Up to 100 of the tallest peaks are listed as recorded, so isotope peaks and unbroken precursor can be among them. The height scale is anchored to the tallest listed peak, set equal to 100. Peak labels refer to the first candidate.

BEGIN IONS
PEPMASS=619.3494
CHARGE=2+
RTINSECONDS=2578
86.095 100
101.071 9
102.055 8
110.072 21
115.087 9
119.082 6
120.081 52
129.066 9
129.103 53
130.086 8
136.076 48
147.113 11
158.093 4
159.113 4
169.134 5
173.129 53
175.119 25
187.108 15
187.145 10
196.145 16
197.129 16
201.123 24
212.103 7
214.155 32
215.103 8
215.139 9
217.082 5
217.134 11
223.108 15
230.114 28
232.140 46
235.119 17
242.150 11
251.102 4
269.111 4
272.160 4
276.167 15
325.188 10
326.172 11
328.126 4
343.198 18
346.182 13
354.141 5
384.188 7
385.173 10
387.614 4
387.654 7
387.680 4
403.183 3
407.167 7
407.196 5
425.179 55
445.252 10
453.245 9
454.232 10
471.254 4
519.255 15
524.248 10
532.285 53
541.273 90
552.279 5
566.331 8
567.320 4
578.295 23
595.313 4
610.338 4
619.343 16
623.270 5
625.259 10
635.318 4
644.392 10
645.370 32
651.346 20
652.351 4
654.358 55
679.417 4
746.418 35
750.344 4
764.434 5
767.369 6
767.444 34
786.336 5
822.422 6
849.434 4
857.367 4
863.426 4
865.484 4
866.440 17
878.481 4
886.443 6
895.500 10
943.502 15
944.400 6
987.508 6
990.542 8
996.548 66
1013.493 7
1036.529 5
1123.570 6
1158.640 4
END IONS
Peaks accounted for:
- 86.095: imm L/I
- 101.071: a1
- 158.093: y1-NH3
- 175.119: y1
- 214.155: a2
- 232.140: y2
- 242.150: b2
- 325.188: b3-H2O
- 326.172: b3-NH3
- 343.198: b3
- 453.245: b4-H2O
- 454.232: b4-NH3
- 471.254: b4
- 524.248: y5-NH3
- 541.273: y5
- 566.331: b5-H2O
- 567.320: b5-NH3
- 610.338: precursor-H2O^2
- 654.358: y6
- 679.417: b6-H2O
- 767.444: y7
- 878.481: y8-NH3
- 895.500: y8
- 996.548: y9
Match: QITQILPPDGR
Certainty: very strong
Alternatives: none
Calculated mass: 1236.6826 Da; Precursor error: +1.3 ppm; Matched intensity: 37%; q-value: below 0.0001; Neutral mass: 1236.684 Da
Probable second peptide in the scan: LKDTHVGDPFTLSVGNR [z=3] - y3 346.182, y4 445.252, y5 532.285, y6 645.370, y7 746.418, b8 866.440, y9 990.542

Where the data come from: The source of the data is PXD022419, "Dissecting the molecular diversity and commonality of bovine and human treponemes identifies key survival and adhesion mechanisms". Recorded for this sample: organism: Treponema phagedenis; material: cell pellet. Protease: trypsin. The measurements were made on Q Exactive.